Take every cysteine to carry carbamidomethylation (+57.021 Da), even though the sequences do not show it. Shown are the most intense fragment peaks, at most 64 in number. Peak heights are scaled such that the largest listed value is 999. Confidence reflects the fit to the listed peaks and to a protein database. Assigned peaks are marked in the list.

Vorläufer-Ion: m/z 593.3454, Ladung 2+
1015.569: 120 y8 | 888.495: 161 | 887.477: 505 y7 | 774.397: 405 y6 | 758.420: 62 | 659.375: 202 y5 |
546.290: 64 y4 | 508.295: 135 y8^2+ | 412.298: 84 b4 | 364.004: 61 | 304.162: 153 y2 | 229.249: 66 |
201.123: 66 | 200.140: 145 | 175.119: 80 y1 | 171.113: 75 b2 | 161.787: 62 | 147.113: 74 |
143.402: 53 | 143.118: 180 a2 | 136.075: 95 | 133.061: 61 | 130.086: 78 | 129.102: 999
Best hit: GIKLDIIEER (very high)
Mods: none | Molecular formula: C52H92N14O17 | Error: -0.2 ppm | Intensity explained: 50%

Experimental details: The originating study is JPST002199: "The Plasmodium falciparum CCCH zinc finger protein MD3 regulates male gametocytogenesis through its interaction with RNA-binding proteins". Recorded for this sample: organism: Plasmodium falciparum. Protease: trypsin. Fragmentation = HCD.